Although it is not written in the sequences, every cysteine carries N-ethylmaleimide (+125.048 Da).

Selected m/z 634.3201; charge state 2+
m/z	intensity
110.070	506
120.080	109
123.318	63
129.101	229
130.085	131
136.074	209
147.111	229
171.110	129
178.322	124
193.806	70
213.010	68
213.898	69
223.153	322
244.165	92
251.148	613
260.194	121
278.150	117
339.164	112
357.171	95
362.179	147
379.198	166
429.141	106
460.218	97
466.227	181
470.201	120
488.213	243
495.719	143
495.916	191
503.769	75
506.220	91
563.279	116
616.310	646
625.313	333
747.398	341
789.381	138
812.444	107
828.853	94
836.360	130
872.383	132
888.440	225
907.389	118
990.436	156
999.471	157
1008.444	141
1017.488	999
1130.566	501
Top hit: HLEVCEATLK
Match confidence: firm, 99%
PTMs: only the fixed ones | Elemental formula: C55H90N14O18S | Monoisotopic mass: 1266.6278 Da | Precursor error: -1.7 ppm | Matched intensity: 59% | Bonds covered: 8 of 9 | Measured neutral mass: 1266.626 Da
Fragment assignments: imm. H = 110.070; y1-H2O = 129.101; y1-NH3 = 130.085; y1 = 147.111; a2 = 223.153; b2 = 251.148; y2 = 260.194; b3-H2O = 362.179; int CEA = 429.141; b8-H2O^2+ = 495.719; parent-H2O^2+ = 625.313; y6 = 789.381; b6 = 836.360; y7 = 888.440; b7 = 907.389; b8-H2O = 990.436; y8-H2O = 999.471; b8 = 1008.444; y8 = 1017.488; y9 = 1130.566

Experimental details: Organisms in this study: Yarrowia lipolytica and Rhodotorula toruloides. The sample: strain: IFO0880; material: cells; method: label-free data-dependent acquisition, Orbitrap Fusion Lumos. The digestion used trypsin. The experiment used HCD for fragmentation.